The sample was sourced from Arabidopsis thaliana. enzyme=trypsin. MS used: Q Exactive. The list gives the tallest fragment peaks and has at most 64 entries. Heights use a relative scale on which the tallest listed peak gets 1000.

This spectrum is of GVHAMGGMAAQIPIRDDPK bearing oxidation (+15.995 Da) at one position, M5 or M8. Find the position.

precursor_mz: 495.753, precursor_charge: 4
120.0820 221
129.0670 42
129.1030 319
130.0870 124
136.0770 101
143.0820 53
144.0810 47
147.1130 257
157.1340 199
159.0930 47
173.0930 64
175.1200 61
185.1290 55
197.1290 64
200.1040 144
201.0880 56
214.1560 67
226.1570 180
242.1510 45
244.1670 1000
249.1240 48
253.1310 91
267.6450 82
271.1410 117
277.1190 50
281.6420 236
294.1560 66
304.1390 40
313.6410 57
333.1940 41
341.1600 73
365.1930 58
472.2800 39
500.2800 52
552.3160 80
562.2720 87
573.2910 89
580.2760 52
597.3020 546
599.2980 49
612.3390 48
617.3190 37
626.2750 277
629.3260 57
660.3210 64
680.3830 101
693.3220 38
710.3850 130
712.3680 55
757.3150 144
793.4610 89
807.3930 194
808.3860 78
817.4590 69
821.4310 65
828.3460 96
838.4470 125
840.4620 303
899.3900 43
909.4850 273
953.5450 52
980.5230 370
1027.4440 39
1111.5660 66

The modified site is M5, giving GVHAM[Oxidation]GGMAAQIPIRDDPK. Ion evidence (b7++ at 313.6410 and b7 at 626.2750) fits M5, not M8.

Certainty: probable
Marked peaks:
y1 147.1130
y2 244.1670
y7 840.4620
y8 953.5450
y11++ 612.3390
b3 294.1560
b4 365.1930
b7 626.2750
b7++ 313.6410
b8 757.3150
b9 828.3460
b10 899.3900
b11 1027.4440
y1-NH3 130.0870
y2-H2O 226.1570
b7-CH4SO 562.2720
a2 129.1030
internal AAQ 271.1410
internal PIRDD 597.3020